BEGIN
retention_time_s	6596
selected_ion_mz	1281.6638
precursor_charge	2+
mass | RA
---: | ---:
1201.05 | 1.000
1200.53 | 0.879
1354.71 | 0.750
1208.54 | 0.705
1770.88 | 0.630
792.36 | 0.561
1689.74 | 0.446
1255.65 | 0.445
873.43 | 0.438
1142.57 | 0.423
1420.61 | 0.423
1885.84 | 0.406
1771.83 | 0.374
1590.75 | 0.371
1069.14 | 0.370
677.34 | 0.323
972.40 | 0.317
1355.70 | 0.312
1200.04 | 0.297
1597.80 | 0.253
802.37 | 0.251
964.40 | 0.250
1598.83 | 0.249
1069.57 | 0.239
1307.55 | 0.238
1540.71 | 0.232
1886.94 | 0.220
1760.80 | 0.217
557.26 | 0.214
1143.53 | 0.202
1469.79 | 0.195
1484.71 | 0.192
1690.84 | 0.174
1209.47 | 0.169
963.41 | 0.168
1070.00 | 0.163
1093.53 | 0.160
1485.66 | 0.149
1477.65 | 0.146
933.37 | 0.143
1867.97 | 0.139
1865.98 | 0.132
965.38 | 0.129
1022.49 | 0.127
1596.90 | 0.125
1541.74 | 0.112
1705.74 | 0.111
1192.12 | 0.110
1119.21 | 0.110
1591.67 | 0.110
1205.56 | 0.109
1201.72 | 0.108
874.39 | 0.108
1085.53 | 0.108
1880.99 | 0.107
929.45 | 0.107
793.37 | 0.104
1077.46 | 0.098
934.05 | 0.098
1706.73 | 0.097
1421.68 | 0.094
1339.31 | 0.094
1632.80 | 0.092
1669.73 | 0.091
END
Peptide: [TMTpro]-GSLDDTEADVLGLVASGTPDVAR (99%)
Modifications: a TMTpro tag on the N-terminus | Molecular formula: C102[13C]7H181N27[15N]2O41 | Monoisotopic mass: 2561.3145 Da | Bonds covered: 13 of 22 | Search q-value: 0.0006 | Observed mass: 2561.313 Da
Marked peaks: {"y5": 557.26, "b4": 677.34, "b5": 792.36, "b5+i": 793.37, "y8": 802.37, "y9": 873.43, "y9+i": 874.39, "y10": 972.40, "b7": 1022.49, "y11": 1085.53, "b8": 1093.53, "y12": 1142.57, "y12+i": 1143.53, "b9": 1208.54, "b9+i": 1209.47, "y13": 1255.65, "b10": 1307.55, "y14": 1354.71, "y14+i": 1355.70, "b11": 1420.61, "b11+i": 1421.68, "y15": 1469.79, "b12": 1477.65, "y16": 1540.71, "y16+i": 1541.74, "b13": 1590.75, "b13+i": 1591.67, "y17": 1669.73, "b14": 1689.74, "b14+i": 1690.84, "b15": 1760.80, "y18": 1770.88, "y18+i": 1771.83, "y19-H2O": 1867.97, "y19": 1885.84}

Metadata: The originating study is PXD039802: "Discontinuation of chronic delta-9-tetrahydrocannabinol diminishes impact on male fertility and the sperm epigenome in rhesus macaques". The material is from Macaca mulatta. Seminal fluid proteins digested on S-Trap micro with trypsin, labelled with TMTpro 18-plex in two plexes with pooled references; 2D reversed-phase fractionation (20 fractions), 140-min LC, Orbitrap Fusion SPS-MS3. Enzyme: trypsin. Tandem mass spectra were obtained on Orbitrap Fusion. MS2 resolution: low (0.5 m/z tolerance).